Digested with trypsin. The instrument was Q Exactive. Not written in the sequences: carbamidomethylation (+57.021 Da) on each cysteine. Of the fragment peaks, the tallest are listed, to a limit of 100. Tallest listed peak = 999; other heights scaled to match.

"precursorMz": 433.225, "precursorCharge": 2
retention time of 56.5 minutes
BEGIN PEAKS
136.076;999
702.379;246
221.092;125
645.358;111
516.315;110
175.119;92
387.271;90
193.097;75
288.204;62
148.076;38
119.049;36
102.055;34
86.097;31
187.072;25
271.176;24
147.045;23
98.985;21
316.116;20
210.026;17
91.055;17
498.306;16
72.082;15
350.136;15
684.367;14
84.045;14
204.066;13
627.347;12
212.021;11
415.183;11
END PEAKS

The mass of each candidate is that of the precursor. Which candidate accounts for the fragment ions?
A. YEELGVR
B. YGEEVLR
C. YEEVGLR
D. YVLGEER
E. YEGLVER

B, namely YGEEVLR. The b and y ions that match come to 2 for A, 8 for B, 3 for C, 2 for D and 4 for E.

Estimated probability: 99%
Labelled peaks: imm. V 72.082, imm. E-H2O 84.045, imm. L/I 86.097, imm. E 102.055, imm. Y 136.076, y1 175.119, GE internal 187.072, a2 193.097, b2 221.092, y2-NH3 271.176, y2 288.204, GEE internal 316.116, b3 350.136, y3 387.271, GEEV internal 415.183, y4-H2O 498.306, y4 516.315, y5-H2O 627.347, y5 645.358, y6-H2O 684.367, y6 702.379